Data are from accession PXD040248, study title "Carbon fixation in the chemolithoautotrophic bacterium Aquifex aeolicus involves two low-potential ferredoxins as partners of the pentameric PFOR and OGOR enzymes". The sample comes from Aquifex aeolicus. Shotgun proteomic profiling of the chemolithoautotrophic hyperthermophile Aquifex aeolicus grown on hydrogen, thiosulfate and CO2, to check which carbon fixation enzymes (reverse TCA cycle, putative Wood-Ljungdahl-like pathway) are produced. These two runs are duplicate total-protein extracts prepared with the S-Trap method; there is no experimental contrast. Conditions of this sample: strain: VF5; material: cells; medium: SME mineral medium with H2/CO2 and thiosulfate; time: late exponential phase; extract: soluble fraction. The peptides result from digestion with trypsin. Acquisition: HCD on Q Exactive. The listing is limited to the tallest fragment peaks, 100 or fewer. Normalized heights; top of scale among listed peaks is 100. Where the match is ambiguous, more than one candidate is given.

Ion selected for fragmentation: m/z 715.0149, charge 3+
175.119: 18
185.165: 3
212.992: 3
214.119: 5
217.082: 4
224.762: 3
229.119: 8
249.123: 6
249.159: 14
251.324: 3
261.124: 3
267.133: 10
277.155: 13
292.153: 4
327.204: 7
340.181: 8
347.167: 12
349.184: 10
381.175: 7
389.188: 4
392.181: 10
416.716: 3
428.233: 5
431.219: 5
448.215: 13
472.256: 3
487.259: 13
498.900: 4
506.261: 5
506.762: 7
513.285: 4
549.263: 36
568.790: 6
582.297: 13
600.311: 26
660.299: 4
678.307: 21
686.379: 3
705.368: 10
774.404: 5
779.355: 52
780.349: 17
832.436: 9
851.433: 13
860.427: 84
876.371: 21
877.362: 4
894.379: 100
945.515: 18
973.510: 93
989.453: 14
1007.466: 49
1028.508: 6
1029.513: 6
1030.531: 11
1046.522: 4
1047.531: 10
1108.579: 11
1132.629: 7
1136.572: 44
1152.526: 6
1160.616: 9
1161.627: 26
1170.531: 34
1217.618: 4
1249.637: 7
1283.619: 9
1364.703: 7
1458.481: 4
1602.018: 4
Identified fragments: y1 = 175.119, int. DT = 217.082, int. LD = 229.119, int. YL-CO = 249.159, int. PY = 261.124, int. YL = 277.155, b6-H2O²⁺ = 340.181, y3 = 347.167, b6²⁺ = 349.184, y7-H2O²⁺ = 381.175, int. YLD = 392.181, y4 = 448.215, b8²⁺ = 487.259, y5 = 549.263, b9²⁺ = 568.790, b5-H2O = 582.297, b5 = 600.311, y6-H2O = 660.299, y6 = 678.307, y7 = 779.355, a7 = 832.436, b7 = 860.427, y8-H2O = 876.371, y8-NH3 = 877.362, y8 = 894.379, a8 = 945.515, b8 = 973.510, y9-H2O = 989.453, y9 = 1007.466, a9 = 1108.579, b9 = 1136.572, y10-H2O = 1152.526, y10 = 1170.531, y11 = 1283.619
Matches:
* RLENSPYLYLDTETTGDR	0.99
Modified residues: none
Elemental formula: C92H143N25O34
Monoisotopic mass: 2142.0229 Da
Precursor mass error: -0.0 ppm
Bonds covered: 12 of 17
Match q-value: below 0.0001
Protein: DNA polymerase I (polA, O67779)
Residues: 18-35
Organism: Aquifex aeolicus
Measured neutral mass: 2142.023 Da